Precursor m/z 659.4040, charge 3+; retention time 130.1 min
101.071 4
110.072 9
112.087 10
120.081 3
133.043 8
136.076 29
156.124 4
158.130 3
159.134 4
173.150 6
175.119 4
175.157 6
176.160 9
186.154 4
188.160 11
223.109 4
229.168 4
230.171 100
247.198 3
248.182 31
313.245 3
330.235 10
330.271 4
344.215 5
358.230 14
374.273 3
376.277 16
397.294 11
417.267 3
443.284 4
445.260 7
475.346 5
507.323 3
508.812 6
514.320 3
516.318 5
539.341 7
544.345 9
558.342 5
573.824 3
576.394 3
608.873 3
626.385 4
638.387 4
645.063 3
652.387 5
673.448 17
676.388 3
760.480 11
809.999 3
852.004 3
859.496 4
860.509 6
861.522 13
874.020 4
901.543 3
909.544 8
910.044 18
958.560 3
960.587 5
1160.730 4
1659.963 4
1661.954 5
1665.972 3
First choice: (+229.16)-QSVDK(+229.16)VTSPTK(+229.16)V (firm, 99%)
Mods: a TMT 6/10/11-plex tag on the N-terminus, a TMT 6/10/11-plex tag on K5 and a TMT 6/10/11-plex tag on K11; Molecular formula: C79[13C]12H157N18[15N]3O26; Error: -1.0 ppm; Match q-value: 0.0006; From protein: Caldesmon 1 (Cald1, E9QA15); Location: 757-768; Order not fixed by the main ion series: V3-K5, K11-V12
Peak annotations:
101.071 4 imm(Q)
110.072 9 none
112.087 10 none
120.081 3 none
133.043 8 none
136.076 29 none
156.124 4 none
158.130 3 none
159.134 4 none
173.150 6 none
175.119 4 none
175.157 6 none
176.160 9 none
186.154 4 none
188.160 11 none
223.109 4 none
229.168 4 none
230.171 100 tag ion
247.198 3 none
248.182 31 none
313.245 3 none
330.235 10 a1
330.271 4 none
344.215 5 none
358.230 14 b1
374.273 3 none
376.277 16 none
397.294 11 none
417.267 3 a2
443.284 4 none
445.260 7 b2
475.346 5 y2
507.323 3 none
508.812 6 b5²⁺
514.320 3 none
516.318 5 none
539.341 7 none
544.345 9 none
558.342 5 b6²⁺
573.824 3 none
576.394 3 y3
608.873 3 b7²⁺
626.385 4 none
638.387 4 none
645.063 3 none
652.387 5 b8²⁺
673.448 17 y4
676.388 3 none
760.480 11 y5
809.999 3 y11²⁺
852.004 3 none
859.496 4 none
860.509 6 none
861.522 13 y6
874.020 4 none
901.543 3 none
909.544 8 none
910.044 18 none
958.560 3 none
960.587 5 none
1160.730 4 none
1659.963 4 none
1661.954 5 none
1665.972 3 none

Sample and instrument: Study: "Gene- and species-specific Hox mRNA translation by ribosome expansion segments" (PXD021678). Origin (species): Mus musculus. The study asks how a stem-loop in the 5' UTR of mouse Hoxa9 mRNA recruits ribosomes through rRNA expansion segment ES9S. RNA-protein complexes were pulled down with 4xS1m-aptamer fusion RNAs (Hoxa9 elements P3 and P4 in C3H/10T1/2 cell lysate; Hoxa9 IRES180 and an unrelated viral IRES in E11.5 embryo lysate) against an aptamer-only control, and quantified by TMT 6plex. The sample: strain: C3H/10T1/2; material: cell lysate; extract: 4xS1m aptamer RNA pulldown, RNase A eluate. For digestion, trypsin was used. Data were collected with HCD fragmentation on LTQ Orbitrap Elite.